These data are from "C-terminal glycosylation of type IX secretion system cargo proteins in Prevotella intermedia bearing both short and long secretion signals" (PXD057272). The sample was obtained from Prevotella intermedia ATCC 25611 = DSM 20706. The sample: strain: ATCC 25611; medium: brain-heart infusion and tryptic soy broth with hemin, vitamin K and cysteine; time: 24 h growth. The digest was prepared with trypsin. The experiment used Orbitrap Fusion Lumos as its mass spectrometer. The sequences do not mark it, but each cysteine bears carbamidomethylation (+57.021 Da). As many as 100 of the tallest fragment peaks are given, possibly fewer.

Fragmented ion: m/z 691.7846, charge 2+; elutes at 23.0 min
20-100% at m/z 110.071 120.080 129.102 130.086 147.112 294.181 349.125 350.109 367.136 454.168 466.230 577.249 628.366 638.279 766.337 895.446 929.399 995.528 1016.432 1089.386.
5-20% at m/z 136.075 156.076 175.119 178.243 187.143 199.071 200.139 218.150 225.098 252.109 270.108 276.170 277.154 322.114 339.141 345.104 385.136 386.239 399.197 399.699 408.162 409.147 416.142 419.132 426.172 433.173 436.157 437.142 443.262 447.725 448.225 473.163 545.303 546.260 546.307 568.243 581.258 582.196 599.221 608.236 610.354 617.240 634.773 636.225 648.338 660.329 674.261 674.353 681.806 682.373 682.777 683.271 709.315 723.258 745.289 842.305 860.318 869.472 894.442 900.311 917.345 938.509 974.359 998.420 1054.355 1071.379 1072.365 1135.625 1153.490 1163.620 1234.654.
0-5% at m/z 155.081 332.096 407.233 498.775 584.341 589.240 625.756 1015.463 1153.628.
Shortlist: {"DNHSYGAGDGDFK": "almost certain, 99%"}
Chemical formula: C58H79N17O23
Theoretical neutral mass: 1381.5535 Da
Mass error: +0.8 ppm
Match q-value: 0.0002
Identified fragments: {"110.07": "immonium H", "120.08": "immonium F", "129.10": "y_1-H2O+", "130.09": "y_1-NH3+", "136.08": "immonium Y", "147.11": "y_1+", "225.10": "int. HS", "252.11": "int. NH", "276.17": "y_2-H2O+", "277.15": "y_2-NH3+", "294.18": "y_2+", "339.14": "a_3+", "345.10": "int. GDGD", "349.13": "b_3-H2O+", "350.11": "b_3-NH3+", "367.14": "b_3+", "426.17": "a_4+", "436.16": "b_4-H2O+", "437.14": "b_4-NH3+", "454.17": "b_4+", "466.23": "y_4+", "568.24": "y_11-H2O++", "577.25": "y_11++", "581.26": "y_5+", "599.22": "b_5-H2O+", "625.76": "y_12-NH3++", "638.28": "y_6+", "682.78": "parent-H2O++", "683.27": "parent-NH3++", "709.32": "y_7+", "745.29": "b_7+", "766.34": "y_8+", "900.31": "b_9-NH3+", "917.35": "b_9+", "929.40": "y_9+", "974.36": "b_10+", "998.42": "y_10-H2O+", "1016.43": "y_10+", "1071.38": "b_11-H2O+", "1072.37": "b_11-NH3+", "1089.39": "b_11+", "1153.49": "y_11+"}